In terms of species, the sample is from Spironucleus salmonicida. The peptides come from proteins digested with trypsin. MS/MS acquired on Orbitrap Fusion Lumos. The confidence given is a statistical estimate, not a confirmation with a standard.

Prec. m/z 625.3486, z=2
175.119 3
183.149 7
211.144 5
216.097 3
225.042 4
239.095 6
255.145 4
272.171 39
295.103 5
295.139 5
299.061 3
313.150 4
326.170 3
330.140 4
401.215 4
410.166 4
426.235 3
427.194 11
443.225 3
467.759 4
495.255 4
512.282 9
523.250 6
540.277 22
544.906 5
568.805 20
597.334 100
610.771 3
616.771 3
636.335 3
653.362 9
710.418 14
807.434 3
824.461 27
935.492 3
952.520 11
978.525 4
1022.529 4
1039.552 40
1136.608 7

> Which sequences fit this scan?
LPSQNIPVEPR - firm, 99%

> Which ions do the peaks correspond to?
y1 175.119 | a2 183.149 | b2 211.144 | SQ internal 216.097 | y2-17 255.145 | y2 272.171 | PSQ-18 internal 295.139 | PSQ internal 313.150 | PVE internal 326.170 | SQN internal 330.140 | y3 401.215 | b4 426.235 | PSQN internal 427.194 | SQNI internal 443.225 | y8-18^2 467.759 | a5 512.282 | b5-17 523.250 | b5 540.277 | y10^2 568.805 | y5 597.334 | b6-17 636.335 | b6 653.362 | y6 710.418 | y7-17 807.434 | y7 824.461 | y8-17 935.492 | y8 952.520 | b9 978.525 | y9-17 1022.529 | y9 1039.552 | y10 1136.608

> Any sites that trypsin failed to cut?
The peptide contains none.

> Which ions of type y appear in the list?
y1, y2, y3, y5, y6, y7, y8, y9 and y10.

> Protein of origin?
Reverse transcriptase (RNA-dependent DNA polymerase) (SS50377_23221, A0A9P8RZW7), residues 229 to 239; the same sequence is also encoded elsewhere (other genes: 2).

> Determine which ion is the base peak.
That peak, m/z 597.334, is y5: the last 5 residues (PVEPR), charge 1+.